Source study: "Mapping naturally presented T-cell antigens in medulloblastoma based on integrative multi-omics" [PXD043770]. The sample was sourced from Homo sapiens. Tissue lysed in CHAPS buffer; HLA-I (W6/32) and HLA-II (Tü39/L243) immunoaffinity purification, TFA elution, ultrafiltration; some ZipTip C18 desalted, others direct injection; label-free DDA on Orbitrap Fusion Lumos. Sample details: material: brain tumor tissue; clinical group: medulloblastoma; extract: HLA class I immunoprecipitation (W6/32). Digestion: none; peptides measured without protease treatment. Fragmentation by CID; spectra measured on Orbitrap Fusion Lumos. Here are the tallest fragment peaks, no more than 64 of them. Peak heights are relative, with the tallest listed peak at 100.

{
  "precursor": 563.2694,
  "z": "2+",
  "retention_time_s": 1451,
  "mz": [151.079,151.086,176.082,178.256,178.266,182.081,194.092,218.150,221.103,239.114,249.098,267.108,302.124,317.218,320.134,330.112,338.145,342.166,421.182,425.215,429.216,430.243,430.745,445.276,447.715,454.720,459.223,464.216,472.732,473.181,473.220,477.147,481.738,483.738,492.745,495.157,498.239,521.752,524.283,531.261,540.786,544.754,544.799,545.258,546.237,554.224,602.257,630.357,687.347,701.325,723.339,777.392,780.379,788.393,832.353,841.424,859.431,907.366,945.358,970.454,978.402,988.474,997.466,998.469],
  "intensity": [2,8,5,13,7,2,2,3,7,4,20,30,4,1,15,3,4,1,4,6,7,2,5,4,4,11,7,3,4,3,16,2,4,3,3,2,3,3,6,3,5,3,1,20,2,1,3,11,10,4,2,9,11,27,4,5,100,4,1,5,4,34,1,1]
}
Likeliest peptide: HEATYVRSY (99%)
Calculated mass: 1124.5251 Da
Precursor error: -0.7 ppm
Cleavages seen: 8 of 8
From protein: Pleckstrin homology domain-containing family B member 1 (PLEKHB1, Q9UF11)
Organism: Homo sapiens
Order not shown by the fragments: none
Fragment ions: 182.081 y1 | 239.114 a2 | 249.098 b2-H2O | 267.108 b2 | 320.134 b3-H2O | 338.145 b3 | 421.182 b4-H2O | 425.215 y3 | 429.216 b7++ | 464.216 b8-NH3++ | 472.732 b8++ | 524.283 y4 | 602.257 b5 | 687.347 y5 | 701.325 b6 | 788.393 y6 | 841.424 y7-H2O | 859.431 y7 | 970.454 y8-H2O | 988.474 y8